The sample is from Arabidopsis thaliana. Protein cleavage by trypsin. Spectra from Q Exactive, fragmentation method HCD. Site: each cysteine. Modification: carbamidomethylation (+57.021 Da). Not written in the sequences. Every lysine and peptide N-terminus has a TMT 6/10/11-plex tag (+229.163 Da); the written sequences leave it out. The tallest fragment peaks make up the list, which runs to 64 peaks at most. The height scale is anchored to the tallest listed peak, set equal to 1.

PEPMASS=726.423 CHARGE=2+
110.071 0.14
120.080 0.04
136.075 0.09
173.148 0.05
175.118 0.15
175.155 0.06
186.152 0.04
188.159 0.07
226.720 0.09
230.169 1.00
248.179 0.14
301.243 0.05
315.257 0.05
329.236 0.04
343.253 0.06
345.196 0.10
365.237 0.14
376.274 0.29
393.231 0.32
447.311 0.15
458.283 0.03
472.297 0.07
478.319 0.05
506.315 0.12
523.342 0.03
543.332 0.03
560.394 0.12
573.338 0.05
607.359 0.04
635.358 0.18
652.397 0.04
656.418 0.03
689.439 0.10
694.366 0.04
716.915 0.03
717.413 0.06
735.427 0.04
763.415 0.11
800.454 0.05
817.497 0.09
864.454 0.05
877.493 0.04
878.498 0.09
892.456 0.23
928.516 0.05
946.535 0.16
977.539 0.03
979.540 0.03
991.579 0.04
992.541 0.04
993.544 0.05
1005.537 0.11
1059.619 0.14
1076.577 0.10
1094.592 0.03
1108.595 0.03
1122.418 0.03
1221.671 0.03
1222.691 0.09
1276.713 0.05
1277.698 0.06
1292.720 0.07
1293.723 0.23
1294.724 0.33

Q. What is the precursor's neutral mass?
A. A neutral mass of 1450.831 Da follows from (m/z − 1.00728) × 2.

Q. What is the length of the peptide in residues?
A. 8 residues long.

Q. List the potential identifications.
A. YIEQELAK
Match confidence: 99%
Alternatives: none close

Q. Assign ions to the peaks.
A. immonium Y (136.075); cleaved tag (230.169); a1 (365.237); y1 (376.274); b1 (393.231); y2 (447.311); a2 (478.319); b2 (506.315); y3 (560.394); a3 (607.359); b3 (635.358); y4 (689.439); prec-H2O++ (717.413); a4 (735.427); b4 (763.415); y5 (817.497); a5 (864.454); b5 (892.456); y6 (946.535); a6 (977.539); b6 (1005.537); y7 (1059.619); b7 (1076.577)